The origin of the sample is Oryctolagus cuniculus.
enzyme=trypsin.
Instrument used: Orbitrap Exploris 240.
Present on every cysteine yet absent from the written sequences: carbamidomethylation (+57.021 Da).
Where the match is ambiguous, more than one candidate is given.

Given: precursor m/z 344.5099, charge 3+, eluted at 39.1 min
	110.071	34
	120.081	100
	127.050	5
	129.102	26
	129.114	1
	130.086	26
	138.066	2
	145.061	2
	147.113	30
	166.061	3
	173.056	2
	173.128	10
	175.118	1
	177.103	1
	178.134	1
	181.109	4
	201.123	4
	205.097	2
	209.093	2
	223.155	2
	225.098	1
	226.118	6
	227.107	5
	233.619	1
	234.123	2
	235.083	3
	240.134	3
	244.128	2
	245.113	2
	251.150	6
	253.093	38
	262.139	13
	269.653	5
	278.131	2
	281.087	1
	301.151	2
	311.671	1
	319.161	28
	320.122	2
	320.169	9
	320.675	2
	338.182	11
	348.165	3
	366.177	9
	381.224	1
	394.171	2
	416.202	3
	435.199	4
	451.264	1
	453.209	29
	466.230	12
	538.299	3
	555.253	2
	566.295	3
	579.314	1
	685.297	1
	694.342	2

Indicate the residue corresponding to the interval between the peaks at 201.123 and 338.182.
The residue matching the gap of 137.059 is histidine (H), residue mass 137.059.

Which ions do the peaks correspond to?
y(1) +K: 147.113
y(2) +D: 262.139
y(3) +G: 319.161
y(4) +F: 466.230
y(4)^2: 233.619
y(5) +I: 579.314
y(6) +D: 694.342
y(7)^2 +H: 416.202
b(2) +SL: 201.123
b(3) +H: 338.182
b(4) +D: 453.209
b(4)^2: 227.107
b(5) +I: 566.295
y(1)-H2O: 129.102
y(1)-NH3: 130.086
y(2)-H2O: 244.128
y(2)-NH3: 245.113
y(3)-H2O: 301.151
b(3)-H2O: 320.169
b(4)-H2O: 435.199
a(2): 173.128
a(5): 538.299
internal GD-CO: 145.061
internal GD: 173.056
internal FG-CO: 177.103
internal FG: 205.097
internal LH-CO: 223.155
internal HD-CO: 225.098
internal LH: 251.150
internal HD: 253.093
internal FGD: 320.122
internal LHD: 366.177
Imm-H: 110.071
Imm-F: 120.081

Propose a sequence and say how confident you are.
SLHDIFGDK (confident, 99%)

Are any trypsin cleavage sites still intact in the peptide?
No.

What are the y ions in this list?
y1, y2, y3, y4, y5, y6 and y7.